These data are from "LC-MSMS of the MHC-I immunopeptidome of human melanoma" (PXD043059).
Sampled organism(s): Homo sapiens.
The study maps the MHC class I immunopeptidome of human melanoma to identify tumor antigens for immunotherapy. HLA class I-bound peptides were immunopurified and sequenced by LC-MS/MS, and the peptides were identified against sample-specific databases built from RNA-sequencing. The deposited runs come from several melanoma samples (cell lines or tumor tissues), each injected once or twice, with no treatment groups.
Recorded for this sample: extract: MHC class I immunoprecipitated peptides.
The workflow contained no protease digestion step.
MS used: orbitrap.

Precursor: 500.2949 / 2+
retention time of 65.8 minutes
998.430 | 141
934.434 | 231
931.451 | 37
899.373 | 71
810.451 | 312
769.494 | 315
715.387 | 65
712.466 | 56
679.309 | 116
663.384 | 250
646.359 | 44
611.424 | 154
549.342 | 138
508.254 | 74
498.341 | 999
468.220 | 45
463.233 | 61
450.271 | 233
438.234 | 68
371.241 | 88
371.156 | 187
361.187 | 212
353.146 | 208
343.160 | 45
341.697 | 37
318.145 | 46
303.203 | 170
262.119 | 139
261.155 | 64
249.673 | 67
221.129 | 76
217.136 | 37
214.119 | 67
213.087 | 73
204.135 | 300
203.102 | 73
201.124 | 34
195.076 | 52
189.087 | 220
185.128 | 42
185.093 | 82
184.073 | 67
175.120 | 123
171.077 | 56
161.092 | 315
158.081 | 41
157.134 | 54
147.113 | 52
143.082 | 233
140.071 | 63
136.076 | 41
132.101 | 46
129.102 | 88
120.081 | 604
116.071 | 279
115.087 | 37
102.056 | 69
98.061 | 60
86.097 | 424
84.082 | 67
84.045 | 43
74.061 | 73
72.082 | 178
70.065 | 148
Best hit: ETGTLPILR
ID confidence: 0.99
Elemental formula: C44H78N12O14
Precursor mass error: -0.8 ppm
Explained intensity: 32%
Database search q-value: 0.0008
Protein's organism: Homo sapiens
Neutral mass: 998.575 Da
Residues the ladder does not order: E1-T2, P6-L8
Fragment matches: Imm-P at 70.065 | Imm-T at 74.061 | Imm-E-H2O at 84.045 | Imm-L/I at 86.097 | a1+ at 102.056 | y1+ at 175.120 | a2+ at 203.102 | b2-H2O+ at 213.087 | y4++ at 249.673 | b4-H2O+ at 371.156 | y4+ at 498.341 | y5+ at 611.424 | y6+ at 712.466 | y7+ at 769.494
Looks chimeric with: STFNVFVGK/2 at m/z 499.77, with y1+ at 147.113 | b2+ at 189.087 | y2+ at 204.135 | y3+ at 303.203 | y4+ at 450.271 | y5+ at 549.342 | y6+ at 663.384 | y7+ at 810.451